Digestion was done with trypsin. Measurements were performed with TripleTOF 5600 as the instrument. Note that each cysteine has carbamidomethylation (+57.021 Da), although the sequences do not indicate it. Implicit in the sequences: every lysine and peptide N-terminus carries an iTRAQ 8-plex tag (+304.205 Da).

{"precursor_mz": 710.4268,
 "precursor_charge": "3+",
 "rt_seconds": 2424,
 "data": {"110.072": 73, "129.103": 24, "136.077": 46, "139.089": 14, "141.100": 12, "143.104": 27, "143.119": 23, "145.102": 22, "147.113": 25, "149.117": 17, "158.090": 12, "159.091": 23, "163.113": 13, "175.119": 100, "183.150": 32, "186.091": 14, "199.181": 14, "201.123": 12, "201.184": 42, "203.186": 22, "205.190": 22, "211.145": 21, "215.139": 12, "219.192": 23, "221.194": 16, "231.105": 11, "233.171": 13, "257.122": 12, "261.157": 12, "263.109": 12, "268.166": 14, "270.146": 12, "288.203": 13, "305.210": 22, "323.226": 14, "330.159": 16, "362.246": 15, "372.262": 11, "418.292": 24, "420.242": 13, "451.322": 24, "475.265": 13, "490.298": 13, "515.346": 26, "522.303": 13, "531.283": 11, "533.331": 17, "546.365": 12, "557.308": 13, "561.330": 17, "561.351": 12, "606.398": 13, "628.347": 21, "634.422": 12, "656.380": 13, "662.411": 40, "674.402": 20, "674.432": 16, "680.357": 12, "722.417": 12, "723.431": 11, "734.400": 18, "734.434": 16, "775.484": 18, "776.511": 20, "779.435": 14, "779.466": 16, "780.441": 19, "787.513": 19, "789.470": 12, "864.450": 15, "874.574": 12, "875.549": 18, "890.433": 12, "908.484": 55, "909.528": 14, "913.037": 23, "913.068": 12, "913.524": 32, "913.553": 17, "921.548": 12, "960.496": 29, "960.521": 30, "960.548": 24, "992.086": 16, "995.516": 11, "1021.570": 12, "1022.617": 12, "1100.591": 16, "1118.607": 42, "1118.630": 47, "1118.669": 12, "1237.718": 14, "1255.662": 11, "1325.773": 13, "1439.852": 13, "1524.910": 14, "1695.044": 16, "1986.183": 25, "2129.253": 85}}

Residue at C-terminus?
Arginine, R.

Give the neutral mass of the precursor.
2128.259 Da, which is the difference m/z − 1.00728 multiplied by 3.

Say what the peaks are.
175.119,y1
288.203,y2
734.434,y6
960.521,y8
490.298,b2
561.330,b3
674.402,b4
787.513,b5
1524.910,b11
1695.044,b13
921.548,b14++
158.090,y1-NH3
475.265,y4-NH3
1325.773,y11-NH3
913.037,b14-NH3++
533.331,a3

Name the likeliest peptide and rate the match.
#1 GQALLILRPEELGFLR 0.99

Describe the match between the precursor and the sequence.
We calculate m/z 710.4298, so the error is -4.2 ppm.

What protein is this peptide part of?
ATP-dependent RNA helicase (DDX18, A0ABI7WMN9), residues 624 to 639.